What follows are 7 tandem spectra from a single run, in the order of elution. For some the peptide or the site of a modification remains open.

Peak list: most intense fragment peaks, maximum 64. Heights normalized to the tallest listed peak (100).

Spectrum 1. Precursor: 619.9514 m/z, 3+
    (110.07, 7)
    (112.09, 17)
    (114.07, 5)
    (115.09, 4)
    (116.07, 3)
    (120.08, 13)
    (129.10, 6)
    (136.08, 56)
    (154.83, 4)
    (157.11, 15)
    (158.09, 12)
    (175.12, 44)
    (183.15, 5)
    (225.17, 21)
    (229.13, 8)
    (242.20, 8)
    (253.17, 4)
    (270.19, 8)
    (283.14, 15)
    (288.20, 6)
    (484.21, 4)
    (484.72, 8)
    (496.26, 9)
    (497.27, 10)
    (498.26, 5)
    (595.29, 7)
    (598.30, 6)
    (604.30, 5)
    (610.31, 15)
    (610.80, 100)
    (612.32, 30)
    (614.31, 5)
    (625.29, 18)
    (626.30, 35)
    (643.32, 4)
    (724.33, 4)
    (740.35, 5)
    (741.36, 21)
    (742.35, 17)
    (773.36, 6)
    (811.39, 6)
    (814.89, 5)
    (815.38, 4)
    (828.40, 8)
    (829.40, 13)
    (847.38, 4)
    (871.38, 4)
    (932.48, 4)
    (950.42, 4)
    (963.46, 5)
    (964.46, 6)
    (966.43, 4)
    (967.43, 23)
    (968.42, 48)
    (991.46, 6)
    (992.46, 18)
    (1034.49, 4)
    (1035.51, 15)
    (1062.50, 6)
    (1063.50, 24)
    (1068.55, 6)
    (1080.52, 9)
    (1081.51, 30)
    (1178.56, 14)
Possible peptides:
1. YFNM(ox)SEHEEQKELR isolated at M+2 (long shot, 30%)
Precursor neutral mass: 1856.832 Da (M+2 peak)
Fragment matches: 175.12 y1 +R | 288.20 y2 +L | 1068.55 y8 | 773.36 y12(2+) | 157.11 y1-H2O | 158.09 y1-NH3 | 270.19 y2-H2O | 741.36 y12-CH4SO(2+) | 283.14 a2 | 110.07 imm(H) | 112.09 imm(R-NH3) | 120.08 imm(F) | 136.08 imm(Y)

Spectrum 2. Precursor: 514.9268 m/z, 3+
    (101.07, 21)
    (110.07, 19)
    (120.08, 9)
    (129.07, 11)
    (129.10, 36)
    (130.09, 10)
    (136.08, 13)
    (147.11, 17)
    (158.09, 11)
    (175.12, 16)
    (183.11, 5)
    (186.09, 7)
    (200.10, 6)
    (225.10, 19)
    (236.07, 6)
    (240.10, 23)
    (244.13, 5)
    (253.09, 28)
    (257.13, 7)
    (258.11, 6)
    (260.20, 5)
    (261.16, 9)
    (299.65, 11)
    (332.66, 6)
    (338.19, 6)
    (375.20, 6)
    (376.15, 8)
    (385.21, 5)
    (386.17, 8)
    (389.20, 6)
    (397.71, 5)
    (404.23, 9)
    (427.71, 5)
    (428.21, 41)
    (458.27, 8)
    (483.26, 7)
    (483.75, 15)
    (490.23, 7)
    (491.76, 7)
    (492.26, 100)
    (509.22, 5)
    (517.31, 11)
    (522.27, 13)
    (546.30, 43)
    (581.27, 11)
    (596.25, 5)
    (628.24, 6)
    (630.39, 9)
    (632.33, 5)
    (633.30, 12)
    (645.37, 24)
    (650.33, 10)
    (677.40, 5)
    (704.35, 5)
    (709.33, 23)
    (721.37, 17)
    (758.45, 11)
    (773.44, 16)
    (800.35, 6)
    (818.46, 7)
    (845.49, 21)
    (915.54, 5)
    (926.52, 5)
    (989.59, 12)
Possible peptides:
1. LSHN(deam)QQLAQFNNK (very likely, 85%)
2. LSHNQ(deam)QLAQFNNK (long shot, 10%)
Monoisotopic mass: 1541.7587 Da
Backbone bonds with an ion: 9 of 12
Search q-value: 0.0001
From protein: Presequence translocated-associated motor subunit PAM17, mitochondrial (PAM17, P36147)
Protein positions: 129-141
Precursor neutral mass: 1541.759 Da
Residues whose order the peaks leave open: L1-H3, N4-Q5
Fragment matches, taking the likeliest candidate: 147.11 y1 +K | 261.16 y2 +N | 375.20 y3 +N | 522.27 y4 +F | 650.33 y5 +Q | 721.37 y6 +A | 338.19 b3 +LSH | 581.27 b5 +N(deam)Q | 709.33 b6 +Q | 129.10 y1-H2O | 130.09 y1-NH3 | 244.13 y2-NH3 | 633.30 y5-NH3 | 183.11 b2-H2O | 101.07 imm(Q) | 110.07 imm(H) | 120.08 imm(F)

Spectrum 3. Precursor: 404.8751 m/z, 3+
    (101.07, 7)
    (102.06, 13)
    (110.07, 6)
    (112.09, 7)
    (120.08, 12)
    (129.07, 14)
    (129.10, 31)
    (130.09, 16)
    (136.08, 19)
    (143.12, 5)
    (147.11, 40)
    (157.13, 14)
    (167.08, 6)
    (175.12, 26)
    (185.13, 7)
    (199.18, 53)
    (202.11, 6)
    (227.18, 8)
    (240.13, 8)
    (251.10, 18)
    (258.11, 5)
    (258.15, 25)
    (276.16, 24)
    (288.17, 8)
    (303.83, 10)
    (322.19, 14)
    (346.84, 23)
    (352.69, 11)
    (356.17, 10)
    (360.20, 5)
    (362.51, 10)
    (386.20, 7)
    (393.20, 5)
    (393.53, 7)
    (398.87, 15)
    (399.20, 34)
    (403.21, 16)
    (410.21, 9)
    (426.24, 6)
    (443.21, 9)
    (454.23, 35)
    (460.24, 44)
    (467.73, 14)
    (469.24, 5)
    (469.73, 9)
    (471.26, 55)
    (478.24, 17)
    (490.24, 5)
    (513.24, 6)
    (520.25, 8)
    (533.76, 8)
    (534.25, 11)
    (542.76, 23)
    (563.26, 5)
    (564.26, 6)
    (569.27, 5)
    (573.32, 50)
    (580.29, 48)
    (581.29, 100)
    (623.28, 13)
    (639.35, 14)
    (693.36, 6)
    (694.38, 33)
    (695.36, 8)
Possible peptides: not identified
Precursor neutral mass: 1211.603 Da

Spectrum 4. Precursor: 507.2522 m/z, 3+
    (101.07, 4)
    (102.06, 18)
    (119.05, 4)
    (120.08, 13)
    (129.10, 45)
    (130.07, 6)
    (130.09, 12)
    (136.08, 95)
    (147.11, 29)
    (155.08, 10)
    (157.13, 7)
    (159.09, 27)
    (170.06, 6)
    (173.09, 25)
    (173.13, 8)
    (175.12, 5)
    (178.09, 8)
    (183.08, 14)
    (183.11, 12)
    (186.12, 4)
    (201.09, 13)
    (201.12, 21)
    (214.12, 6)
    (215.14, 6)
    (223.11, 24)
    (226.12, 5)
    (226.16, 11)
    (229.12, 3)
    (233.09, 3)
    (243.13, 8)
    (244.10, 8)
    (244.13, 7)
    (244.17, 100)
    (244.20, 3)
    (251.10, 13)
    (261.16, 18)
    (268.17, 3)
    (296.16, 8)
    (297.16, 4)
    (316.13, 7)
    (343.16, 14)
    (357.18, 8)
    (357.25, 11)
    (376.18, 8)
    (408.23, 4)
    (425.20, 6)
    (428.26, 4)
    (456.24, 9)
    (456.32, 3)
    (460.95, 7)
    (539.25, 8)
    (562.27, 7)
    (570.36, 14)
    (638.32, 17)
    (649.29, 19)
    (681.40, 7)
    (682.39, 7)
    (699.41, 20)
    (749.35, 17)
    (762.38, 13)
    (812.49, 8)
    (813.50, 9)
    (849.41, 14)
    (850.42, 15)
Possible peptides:
1. EVWEVKPEN(deam)FNK (toss-up, 55%)
Precursor neutral mass: 1518.735 Da
Fragment matches: 147.11 y1 +K | 261.16 y2 +N | 408.23 y3 +F | 749.35 y6 +PEN(deam) | 229.12 b2 +EV | 129.10 y1-H2O | 130.09 y1-NH3 | 244.13 y2-NH3 | 102.06 a1 | 201.12 a2 | 120.08 imm(F) | 159.09 imm(W)

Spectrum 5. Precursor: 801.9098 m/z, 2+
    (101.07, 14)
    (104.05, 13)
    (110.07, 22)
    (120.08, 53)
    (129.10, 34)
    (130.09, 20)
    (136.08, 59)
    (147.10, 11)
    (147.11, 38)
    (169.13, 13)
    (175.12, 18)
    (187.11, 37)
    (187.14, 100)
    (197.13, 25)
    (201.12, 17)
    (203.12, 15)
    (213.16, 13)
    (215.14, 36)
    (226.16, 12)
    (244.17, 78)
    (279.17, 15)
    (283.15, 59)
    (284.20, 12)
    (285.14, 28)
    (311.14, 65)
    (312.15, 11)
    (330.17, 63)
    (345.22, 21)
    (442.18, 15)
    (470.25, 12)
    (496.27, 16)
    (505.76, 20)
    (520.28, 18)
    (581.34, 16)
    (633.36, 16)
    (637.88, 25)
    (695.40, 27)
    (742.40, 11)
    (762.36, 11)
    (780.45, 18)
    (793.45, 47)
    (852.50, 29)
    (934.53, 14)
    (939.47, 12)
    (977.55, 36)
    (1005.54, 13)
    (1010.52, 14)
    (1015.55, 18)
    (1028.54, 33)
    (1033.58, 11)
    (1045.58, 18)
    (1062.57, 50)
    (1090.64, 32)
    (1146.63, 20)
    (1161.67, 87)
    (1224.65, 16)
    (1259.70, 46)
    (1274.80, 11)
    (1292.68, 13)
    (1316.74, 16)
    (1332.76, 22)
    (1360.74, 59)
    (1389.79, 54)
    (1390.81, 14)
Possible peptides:
1. YFMVGAMGLLSSAGAK (very likely, 90%)
Monoisotopic mass: 1601.7946 Da
Backbone bonds with an ion: 7 of 15
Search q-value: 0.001
From protein: Cytochrome b-c1 complex subunit Rieske, mitochondrial (RIP1, P08067)
Protein positions: 57-72
Precursor neutral mass: 1601.805 Da
Residues whose order the peaks leave open: Y1-F2, A6-L9, S11-A15
Fragment matches: 147.11 y1 +K | 520.28 y6 | 633.36 y7 +L | 1005.54 y11 | 1062.57 y12 +G | 1292.68 y14 +MV | 311.14 b2 +YF | 442.18 b3 +M | 129.10 y1-H2O | 130.09 y1-NH3 | 201.12 y2-NH3 | 283.15 a2 | 284.20 internal GLL | 104.05 imm(M) | 120.08 imm(F) | 136.08 imm(Y)

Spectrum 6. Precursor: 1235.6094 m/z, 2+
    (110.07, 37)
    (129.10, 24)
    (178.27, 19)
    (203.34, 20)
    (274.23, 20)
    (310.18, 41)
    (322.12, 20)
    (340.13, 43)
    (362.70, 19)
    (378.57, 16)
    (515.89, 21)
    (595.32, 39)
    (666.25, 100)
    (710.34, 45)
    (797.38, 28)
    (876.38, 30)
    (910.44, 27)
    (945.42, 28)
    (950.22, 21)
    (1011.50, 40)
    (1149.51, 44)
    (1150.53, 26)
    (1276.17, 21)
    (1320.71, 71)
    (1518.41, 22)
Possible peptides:
1. HSDPNDPLSWPLVTLSN(deam)GEVYK isolated at M+1 (very likely, 90%)
Monoisotopic mass: 2468.1860 Da
Backbone bonds with an ion: 10 of 21
From protein: Ubiquinone biosynthesis monooxygenase COQ6, mitochondrial (COQ6, P53318)
Protein positions: 172-193
Precursor neutral mass: 2469.204 Da (M+1 peak)
Residues whose order the peaks leave open: H1-D3, P4-D6, P7-L8, S9-W10, P11-V13, G18-V20, Y21-K22
Fragment matches: 310.18 y2 +YK | 595.32 y5 +GEV | 710.34 y6 +N(deam) | 797.38 y7 +S | 910.44 y8 +L | 1011.50 y9 +T | 1320.71 y12 +PLV | 340.13 b3 +HSD | 666.25 b6 +PND | 876.38 b8 +PL | 1149.51 b10 +SW | 129.10 y1-H2O | 322.12 b3-H2O | 945.42 b9-H2O | 110.07 imm(H)

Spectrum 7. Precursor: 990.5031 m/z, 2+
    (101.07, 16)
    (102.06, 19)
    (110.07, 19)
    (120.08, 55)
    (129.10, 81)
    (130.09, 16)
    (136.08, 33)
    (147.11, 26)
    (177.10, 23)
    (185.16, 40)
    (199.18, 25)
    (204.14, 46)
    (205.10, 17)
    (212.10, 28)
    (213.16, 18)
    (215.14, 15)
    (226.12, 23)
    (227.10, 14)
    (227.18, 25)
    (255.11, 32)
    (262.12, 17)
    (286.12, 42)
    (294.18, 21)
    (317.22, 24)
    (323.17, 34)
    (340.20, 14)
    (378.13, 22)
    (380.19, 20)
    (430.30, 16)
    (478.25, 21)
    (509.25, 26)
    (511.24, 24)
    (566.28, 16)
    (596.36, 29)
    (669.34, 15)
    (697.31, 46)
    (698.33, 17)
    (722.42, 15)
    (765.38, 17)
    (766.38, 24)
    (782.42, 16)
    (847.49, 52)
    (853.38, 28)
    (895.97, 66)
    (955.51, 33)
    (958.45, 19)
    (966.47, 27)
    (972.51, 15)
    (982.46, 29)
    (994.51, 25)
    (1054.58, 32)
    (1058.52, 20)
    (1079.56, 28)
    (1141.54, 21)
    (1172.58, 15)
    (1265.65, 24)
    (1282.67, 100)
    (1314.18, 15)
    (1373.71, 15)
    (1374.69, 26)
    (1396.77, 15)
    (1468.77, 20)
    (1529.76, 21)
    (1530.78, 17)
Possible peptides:
1. MGPPQWPFSTQYELIGK isolated at M+1 (very likely, 90%)
Monoisotopic mass: 1977.9659 Da
Backbone bonds with an ion: 9 of 16
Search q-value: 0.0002
From protein: Altered inheritance of mitochondria protein 46, mitochondrial (AIM46, P38885)
Protein positions: 88-104
Precursor neutral mass: 1978.992 Da (M+1 peak)
Residues whose order the peaks leave open: M1-G2, P4-Q5, P7-Q11, Y12-E13
Fragment matches: 147.11 y1 +K | 204.14 y2 +G | 317.22 y3 +I | 430.30 y4 +L | 722.42 y6 +YE | 1282.67 y11 | 1468.77 y12 +W | 895.97 y15(2+) +PPQ | 286.12 b3 +MGP | 511.24 b5 +PQ | 697.31 b6 +W | 129.10 y1-H2O | 130.09 y1-NH3 | 1265.65 y11-NH3 | 323.17 internal PPQ | 380.19 internal GPPQ | 509.25 internal PPQW | 101.07 imm(Q) | 102.06 imm(E) | 120.08 imm(F) | 136.08 imm(Y)

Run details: Sample origin: Saccharomyces cerevisiae. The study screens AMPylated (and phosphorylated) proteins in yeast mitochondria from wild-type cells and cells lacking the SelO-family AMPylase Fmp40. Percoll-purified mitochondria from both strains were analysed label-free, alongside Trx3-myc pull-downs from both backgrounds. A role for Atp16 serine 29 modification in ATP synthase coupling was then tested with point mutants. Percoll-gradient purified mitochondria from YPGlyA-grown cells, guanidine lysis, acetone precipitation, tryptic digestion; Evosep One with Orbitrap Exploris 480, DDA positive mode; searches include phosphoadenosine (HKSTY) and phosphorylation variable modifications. Conditions of this sample: material: mitochondria; genotype: fmp40 deletion; method: Orbitrap Exploris 480, DDA positive mode. The digest was prepared with trypsin. Precursor fragmentation: HCD.